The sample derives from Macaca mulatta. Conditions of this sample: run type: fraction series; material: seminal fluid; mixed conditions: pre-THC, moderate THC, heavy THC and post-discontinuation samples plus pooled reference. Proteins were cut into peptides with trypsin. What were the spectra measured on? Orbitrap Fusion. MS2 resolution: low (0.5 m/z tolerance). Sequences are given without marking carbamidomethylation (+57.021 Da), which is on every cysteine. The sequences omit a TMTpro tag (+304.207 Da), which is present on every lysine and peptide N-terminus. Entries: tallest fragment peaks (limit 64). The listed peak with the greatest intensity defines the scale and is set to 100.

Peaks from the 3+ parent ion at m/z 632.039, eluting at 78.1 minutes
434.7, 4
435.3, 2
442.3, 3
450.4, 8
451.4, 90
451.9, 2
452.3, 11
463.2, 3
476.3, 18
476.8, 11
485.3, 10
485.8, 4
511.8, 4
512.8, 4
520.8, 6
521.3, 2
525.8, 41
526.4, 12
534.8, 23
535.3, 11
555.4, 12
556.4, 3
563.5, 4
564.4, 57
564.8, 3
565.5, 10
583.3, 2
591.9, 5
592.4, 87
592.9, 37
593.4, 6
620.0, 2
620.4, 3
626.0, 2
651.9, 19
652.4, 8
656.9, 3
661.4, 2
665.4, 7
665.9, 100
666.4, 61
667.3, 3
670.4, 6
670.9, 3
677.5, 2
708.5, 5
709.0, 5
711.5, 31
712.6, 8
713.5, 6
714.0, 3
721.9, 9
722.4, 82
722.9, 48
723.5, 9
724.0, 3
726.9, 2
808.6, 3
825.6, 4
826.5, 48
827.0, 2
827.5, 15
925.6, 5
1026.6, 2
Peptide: HLPSETVDFLK, 99%
Modifications: only the fixed ones
Elemental formula: C75[13C]14H142N16[15N]4O24
Theoretical neutral mass: 1893.0857 Da
Intensity explained: 64%
Backbone bonds with an ion: 9 of 10
Protein: Apolipoprotein D (APOD, F7FST1)
Organism: Macaca mulatta
Neutral mass: 1893.095 Da
Order not fixed by the main ion series: S4-E5
Labelled peaks: b5 2+ at 434.7, b1 at 442.3, y1 at 451.4, b6-H2O 2+ at 476.3, b6 2+ at 485.3, b7-H2O 2+ at 525.8, b7 2+ at 534.8, b2 at 555.4, b2 isotope at 556.4, y2 at 564.4, b8 2+ at 592.4, b3 at 652.4, b9 2+ at 665.9, y9 2+ at 670.4, y3 at 711.5, y3 isotope at 712.6, b10 2+ at 722.4, y10 2+ at 726.9, y4 at 826.5, y5 at 925.6, y6 at 1026.6